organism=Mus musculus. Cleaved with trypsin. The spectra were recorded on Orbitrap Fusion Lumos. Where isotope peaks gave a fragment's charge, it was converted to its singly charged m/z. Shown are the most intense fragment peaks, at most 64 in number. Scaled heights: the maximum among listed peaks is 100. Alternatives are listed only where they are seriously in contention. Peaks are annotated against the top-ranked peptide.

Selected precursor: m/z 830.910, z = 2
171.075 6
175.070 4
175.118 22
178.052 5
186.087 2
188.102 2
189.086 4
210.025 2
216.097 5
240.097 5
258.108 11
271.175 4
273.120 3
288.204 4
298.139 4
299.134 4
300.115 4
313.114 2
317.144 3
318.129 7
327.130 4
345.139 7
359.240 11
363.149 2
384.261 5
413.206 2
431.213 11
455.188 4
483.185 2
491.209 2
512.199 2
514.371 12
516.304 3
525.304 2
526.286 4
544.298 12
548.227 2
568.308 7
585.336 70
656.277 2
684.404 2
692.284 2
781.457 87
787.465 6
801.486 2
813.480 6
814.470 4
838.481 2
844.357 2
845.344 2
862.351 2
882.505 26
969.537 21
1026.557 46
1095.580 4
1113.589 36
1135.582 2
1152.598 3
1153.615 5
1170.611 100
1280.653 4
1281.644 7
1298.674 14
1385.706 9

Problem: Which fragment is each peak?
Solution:
y1	175.12
y2	288.20
y3	359.24
y5	585.34
y6	684.40
y7	781.46
y8	882.51
y9	969.54
y10	1026.56
y11	1113.59
y12	1170.61
y13	1298.67
y14	1385.71
b2	175.07
b4	363.15
b5	491.21
b6	548.23
b8	692.28
y2-NH3	271.18
y5-NH3	568.31
y11-H2O	1095.58
y12-H2O	1152.60
y13-H2O	1280.65
y13-NH3	1281.64
b3-H2O	258.11
b4-H2O	345.14
b10-H2O	862.35
internal ST-H2O	171.08
internal QG	186.09
internal SQ-CO	188.10
internal ST	189.09
internal SQ	216.10
internal SQG	273.12
internal PEA	298.14
internal TSQ-H2O	299.13
internal TSQ	317.14

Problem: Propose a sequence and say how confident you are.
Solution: SSTSQGSGSTPVPEALR
P(correct): 0.99

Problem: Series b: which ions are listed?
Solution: b2, b4, b5, b6 and b8.

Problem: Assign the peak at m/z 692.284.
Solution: Peak at m/z 692.284, assigned b8: the first 8 residues (SSTSQGSG), charge 1+.

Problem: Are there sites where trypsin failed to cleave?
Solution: Zero missed sites.